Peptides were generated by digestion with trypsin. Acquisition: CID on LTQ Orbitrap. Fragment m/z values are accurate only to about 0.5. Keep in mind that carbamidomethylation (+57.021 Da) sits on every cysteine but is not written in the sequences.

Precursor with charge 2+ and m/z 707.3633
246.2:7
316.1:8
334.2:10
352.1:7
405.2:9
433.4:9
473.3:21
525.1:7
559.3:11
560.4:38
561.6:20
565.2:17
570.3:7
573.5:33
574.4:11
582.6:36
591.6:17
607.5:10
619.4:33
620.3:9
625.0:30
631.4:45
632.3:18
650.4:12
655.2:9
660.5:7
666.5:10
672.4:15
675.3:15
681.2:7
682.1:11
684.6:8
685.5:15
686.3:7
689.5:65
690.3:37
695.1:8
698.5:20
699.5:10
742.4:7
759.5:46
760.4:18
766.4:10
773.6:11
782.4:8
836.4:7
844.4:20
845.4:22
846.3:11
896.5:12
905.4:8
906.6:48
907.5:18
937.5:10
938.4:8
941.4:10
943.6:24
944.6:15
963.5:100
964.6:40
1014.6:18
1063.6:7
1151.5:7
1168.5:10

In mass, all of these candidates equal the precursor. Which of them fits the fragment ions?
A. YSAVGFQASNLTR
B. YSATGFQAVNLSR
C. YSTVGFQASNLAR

The answer is YSTVGFQASNLAR, option C. Count the b and y ions that match: 2 for A, 1 for B and 13 for C.

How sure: 99%
Marked peaks:
y2: 246.2
y6(2+): 316.1
b3-H2O: 334.2
b3: 352.1
y4: 473.3
y5: 560.4
y11-H2O(2+): 573.5
y11(2+): 582.6
y6: 631.4
y6 isotope: 632.3
b6: 655.2
p-H2O(2+): 698.5
y7-NH3: 742.4
y7: 759.5
y7 isotope: 760.4
b7-NH3: 766.4
b8-H2O: 836.4
y8: 906.6
y8 isotope: 907.5
b9: 941.4
y9: 963.5
y9 isotope: 964.6
b11-NH3: 1151.5